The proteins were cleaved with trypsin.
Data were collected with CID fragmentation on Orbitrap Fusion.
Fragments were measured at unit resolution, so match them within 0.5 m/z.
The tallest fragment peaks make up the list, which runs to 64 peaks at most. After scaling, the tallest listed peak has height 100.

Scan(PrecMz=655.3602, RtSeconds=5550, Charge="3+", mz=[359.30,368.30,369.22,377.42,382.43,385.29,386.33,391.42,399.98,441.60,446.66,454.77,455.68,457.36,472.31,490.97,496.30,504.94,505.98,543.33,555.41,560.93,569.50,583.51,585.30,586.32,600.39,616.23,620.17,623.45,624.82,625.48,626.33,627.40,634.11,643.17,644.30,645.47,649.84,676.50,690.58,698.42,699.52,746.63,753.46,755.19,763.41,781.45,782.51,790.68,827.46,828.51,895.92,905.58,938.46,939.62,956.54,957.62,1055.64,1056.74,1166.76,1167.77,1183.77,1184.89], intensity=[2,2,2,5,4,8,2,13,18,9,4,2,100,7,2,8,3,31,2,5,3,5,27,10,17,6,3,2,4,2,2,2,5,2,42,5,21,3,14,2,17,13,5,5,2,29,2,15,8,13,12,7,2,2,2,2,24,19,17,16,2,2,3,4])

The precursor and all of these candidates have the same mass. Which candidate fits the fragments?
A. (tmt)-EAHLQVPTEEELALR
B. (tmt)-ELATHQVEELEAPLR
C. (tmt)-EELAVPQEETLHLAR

Option B. Matched b and y ions per candidate: 6 for A, 22 for B and 3 for C.

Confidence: near certain
Fragment annotation:
455.68  b6^2+
634.11  b9^2+
504.94  b7^2+
755.19  b11^2+
569.50  b8^2+
956.54  y8
644.30  b4
690.58  b10^2+
585.30  y5
1055.64  y9
781.45  b5
391.42  b5^2+
790.68  b12^2+
698.42  y6
827.46  y7
583.51  y10-18^2+
385.29  y3
782.51  b5 iso1
828.51  y7 iso1
586.32  y5 iso1
699.52  y6 iso1
543.33  b3
626.33  b4-18
1183.77  y10
645.47  b4 iso1
627.40  b4-18 iso1
368.30  y3-17
763.41  b5-18
624.82  b9-18^2+
386.33  y3 iso1
359.30  b1
472.31  b2